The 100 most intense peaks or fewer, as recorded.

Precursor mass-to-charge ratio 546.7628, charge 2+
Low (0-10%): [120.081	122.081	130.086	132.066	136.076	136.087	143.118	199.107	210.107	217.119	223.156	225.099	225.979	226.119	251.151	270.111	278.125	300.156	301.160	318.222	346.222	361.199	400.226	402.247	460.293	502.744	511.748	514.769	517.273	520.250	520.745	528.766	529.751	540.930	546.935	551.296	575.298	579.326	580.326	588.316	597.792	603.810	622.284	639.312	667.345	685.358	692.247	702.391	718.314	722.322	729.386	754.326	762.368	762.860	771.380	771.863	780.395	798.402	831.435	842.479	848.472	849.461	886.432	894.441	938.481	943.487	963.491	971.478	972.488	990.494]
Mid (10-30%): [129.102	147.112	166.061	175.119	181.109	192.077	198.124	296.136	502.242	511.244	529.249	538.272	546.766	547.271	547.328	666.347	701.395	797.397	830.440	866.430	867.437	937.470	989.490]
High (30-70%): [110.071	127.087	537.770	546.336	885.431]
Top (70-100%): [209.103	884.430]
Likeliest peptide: AHSMSGFSLR (prob. 0.90)
Mods: none; Calculated mass: 1091.5182 Da; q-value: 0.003; Organism: Scophthalmus maximus; Measured neutral mass: 1091.511 Da; Stretches of unproven order: M4-S5, G6-L9
Assignments: 110.071 immonium H, 120.081 immonium F, 175.119 y1, 181.109 a2, 209.103 b2, 210.107 b2 iso1, 225.099 HS internal, 278.125 b3-H2O, 296.136 b3, 502.242 y9-H2O++, 502.744 y9-H2O++ iso1, 511.244 y9++, 511.748 y9++ iso1, 546.766 parent++, 547.271 parent++ iso1, 579.326 y5, 580.326 y5 iso1, 797.397 y7, 798.402 y7 iso1, 884.430 y8, 885.431 y8 iso1, 886.432 y8 iso2

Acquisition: The sample under study is from Scophthalmus maximus. Experimental condition: material: liver lipid droplets; time: 48 hours post-injection; treatment: PBS injection (control). Digestion enzyme: trypsin. How were the spectra acquired? On Q Exactive HF, using HCD.